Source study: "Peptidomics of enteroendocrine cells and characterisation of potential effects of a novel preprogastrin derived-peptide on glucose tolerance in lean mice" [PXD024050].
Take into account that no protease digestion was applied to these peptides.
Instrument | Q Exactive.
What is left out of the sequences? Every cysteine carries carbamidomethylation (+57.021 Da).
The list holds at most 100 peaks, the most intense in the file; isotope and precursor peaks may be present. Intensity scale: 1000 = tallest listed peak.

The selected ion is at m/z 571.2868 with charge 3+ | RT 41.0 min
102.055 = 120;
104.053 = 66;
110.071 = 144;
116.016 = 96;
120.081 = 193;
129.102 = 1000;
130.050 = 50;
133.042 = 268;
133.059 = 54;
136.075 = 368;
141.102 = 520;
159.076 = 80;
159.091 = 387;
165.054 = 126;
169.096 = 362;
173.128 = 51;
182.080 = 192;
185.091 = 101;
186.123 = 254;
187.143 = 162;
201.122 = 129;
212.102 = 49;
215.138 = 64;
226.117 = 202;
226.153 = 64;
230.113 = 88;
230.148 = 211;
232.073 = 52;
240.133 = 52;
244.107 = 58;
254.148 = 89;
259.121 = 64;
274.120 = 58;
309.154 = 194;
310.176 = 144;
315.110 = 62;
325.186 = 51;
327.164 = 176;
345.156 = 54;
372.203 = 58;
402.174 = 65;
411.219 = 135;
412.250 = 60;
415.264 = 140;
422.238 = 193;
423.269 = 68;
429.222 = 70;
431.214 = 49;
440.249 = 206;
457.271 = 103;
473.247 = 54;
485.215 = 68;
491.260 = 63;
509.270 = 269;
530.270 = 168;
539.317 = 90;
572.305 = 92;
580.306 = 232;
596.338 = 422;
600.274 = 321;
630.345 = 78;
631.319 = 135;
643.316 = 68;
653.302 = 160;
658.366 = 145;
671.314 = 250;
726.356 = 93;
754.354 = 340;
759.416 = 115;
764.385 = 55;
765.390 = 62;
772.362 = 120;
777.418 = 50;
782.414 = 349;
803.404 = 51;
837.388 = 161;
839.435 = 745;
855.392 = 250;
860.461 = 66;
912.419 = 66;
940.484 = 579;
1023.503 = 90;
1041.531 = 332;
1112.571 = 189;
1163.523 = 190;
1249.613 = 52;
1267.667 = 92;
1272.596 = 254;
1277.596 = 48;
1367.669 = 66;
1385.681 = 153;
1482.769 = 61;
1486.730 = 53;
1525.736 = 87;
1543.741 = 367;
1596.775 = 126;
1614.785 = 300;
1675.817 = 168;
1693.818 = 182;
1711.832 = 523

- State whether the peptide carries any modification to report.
  Negative.

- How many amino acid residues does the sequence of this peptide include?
  Peptide length = 16 residues.

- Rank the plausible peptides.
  {"PAGTLCATTGWGKTKY": "high"}

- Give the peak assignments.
  y1: 182.080
y2: 310.176
y3: 411.219
y4: 539.317
y5: 596.338
y6: 782.414
y7: 839.435
y8: 940.484
y9: 1041.531
y10: 1112.571
y11: 1272.596
y12: 1385.681
y13: 1486.730
y14: 1543.741
y15: 1614.785
b2: 169.096
b3: 226.117
b4: 327.164
b5: 440.249
b6: 600.274
b7: 671.314
b8: 772.362
y6-NH3: 765.390
y12-H2O: 1367.669
y14-H2O: 1525.736
y15-H2O: 1596.775
b4-H2O: 309.154
b5-H2O: 422.238
b7-H2O: 653.302
b8-H2O: 754.354
b9-H2O: 855.392
b10-H2O: 912.419
a2: 141.102
a5: 412.250
a7: 643.316
p: 1711.832
int. GT: 159.076
int. GK: 186.123
int. TL-CO: 187.143
int. AGT-H2O: 212.102
int. TL: 215.138
int. AGT: 230.113
int. KT: 230.148
int. CA: 232.073
int. GW: 244.107
int. LC: 274.120
int. LCA: 345.156
int. WGK: 372.203
int. TGWG: 402.174
int. GKTK: 415.264
int. GWGK: 429.222
int. WGKT: 473.247
C(cam) immonium: 133.042
Y immonium: 136.075
W immonium: 159.091

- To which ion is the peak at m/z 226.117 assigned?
  At m/z 226.117: b3, corresponding to the first 3 residues (PAG), charge 1+.